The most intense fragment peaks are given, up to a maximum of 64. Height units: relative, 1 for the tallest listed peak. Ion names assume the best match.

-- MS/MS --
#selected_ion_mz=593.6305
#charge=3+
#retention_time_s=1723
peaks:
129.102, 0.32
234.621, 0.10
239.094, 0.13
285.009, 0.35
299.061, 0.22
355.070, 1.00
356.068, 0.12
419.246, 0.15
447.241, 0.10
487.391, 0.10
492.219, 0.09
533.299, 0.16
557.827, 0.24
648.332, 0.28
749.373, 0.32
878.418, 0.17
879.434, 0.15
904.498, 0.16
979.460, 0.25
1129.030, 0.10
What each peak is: y4+ = 533.299, y5+ = 648.332, y6+ = 749.373, y7+ = 878.418, y8+ = 979.460
Proposed sequence: KLLDDSQTETDETKR (90%)
Elemental formula: C72H123N21O31
Monoisotopic mass: 1777.8694 Da
Share of listed intensity explained: 26%
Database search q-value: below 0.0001
Protein match: Oligopeptide ABC transporter (Binding lipoprotein) (BATR1942_03350, A0ABM5LUU7)
Protein positions: 479-493
Organism: Bacillus atrophaeus
Order taken from the database: K1-Q7, E12-R15

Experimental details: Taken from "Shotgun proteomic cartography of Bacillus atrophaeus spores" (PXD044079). The origin of the sample is Bacillus atrophaeus ATCC 9372. Sample details: strain: ATCC 9372; material: spores; extract: SDS-PAGE single band, trypsin digest. The digestion used trypsin. Instrument for these spectra: Q Exactive HF.